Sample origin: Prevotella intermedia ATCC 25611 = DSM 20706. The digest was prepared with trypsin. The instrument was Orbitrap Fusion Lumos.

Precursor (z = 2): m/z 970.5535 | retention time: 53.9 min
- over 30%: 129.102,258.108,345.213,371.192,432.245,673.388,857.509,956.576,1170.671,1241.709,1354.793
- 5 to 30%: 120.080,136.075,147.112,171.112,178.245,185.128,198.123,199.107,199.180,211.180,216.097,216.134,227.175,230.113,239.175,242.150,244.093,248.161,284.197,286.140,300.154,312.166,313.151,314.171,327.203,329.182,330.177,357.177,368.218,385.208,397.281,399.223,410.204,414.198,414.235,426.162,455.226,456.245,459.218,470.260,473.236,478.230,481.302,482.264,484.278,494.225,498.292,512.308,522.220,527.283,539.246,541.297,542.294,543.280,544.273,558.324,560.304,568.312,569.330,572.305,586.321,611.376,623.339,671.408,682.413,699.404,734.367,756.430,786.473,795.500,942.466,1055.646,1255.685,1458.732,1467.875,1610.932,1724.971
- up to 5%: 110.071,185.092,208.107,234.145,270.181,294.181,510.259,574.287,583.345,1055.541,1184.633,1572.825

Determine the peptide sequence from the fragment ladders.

The precursor's neutral mass is 1939.092 Da, given m/z 970.5535 and charge 2+.

For the y series, read from the C-terminus and start from water plus a proton (19.018):
y1 147.112: +128.094 = K
y2 248.161: +101.049 = T
y3 345.213: +97.052 = P
y4 432.245: +87.032 = S
y5 560.304: +128.059 = Q
y6 673.388: +113.084 = L/I
y7 786.473: +113.085 = L/I
y8 857.509: +71.036 = A
y9 956.576: +99.067 = V
y10 1055.646: +99.070 = V
y11 1170.671: +115.025 = D
y12 1241.709: +71.038 = A
y13 1354.793: +113.084 = L/I
y14 1467.875: +113.082 = L/I
y15 1610.932: +143.057 = E(+14.02)
y16 1724.971: +114.039 = N
From the end of the y ladder to the whole peptide (MH+): 215.13 = a gap that could be K + S

b ions in order from the N-terminus, measured from a proton (1.007):
b2 216.134: +215.127 = a gap that could be K + S
b3 330.177: +114.043 = N
b4 473.236: +143.059 = E(+14.02)
b5 586.321: +113.085 = L/I
b6 699.404: +113.083 = L/I

From these steps alone: [215.127]NE(me)LLADVVALLQSPTK. Each L may be isoleucine.

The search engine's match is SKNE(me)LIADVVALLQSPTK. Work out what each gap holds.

The gap of 215.127 is SK, calculated 215.127.
The whole peptide comes to 1939.099 Da, against 1939.092 measured.

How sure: 90%
Ion assignments: y1-H2O 129.10, y1 147.11, VA internal 171.11, SP internal 185.09, IA internal 185.13, b2-H2O 198.12, b2-NH3 199.11, LI-CO internal 199.18, QS internal 216.10, b2 216.13, LI internal 227.18, NE(me)-CO internal 230.11, LQ internal 242.15, y2 248.16, NE(me) internal 258.11, VVA internal 270.18, VAL internal 284.20, ADV internal 286.14, IAD internal 300.15, b3-H2O 312.17, b3-NH3 313.15, DVV internal 314.17, y3-H2O 327.20, LQS internal 329.18, b3 330.18, y3 345.21, NE(me)L internal 371.19, ADVV internal 385.21, VALL internal 397.28, IADV internal 399.22, QSPT internal 414.20, y4-H2O 414.24, y4 432.25, b4-H2O 455.23, b4 473.24, NE(me)LI internal 484.28, y5-H2O 542.29, y5-NH3 543.28, a5 558.32, y5 560.30, b5-H2O 568.31, b5 586.32, a6 671.41, y6 673.39, b6 699.40, y7 786.47, y8 857.51, y9 956.58, y10 1055.65, y11 1170.67, y12 1241.71, y13 1354.79, y14 1467.88, y15 1610.93, y16 1724.97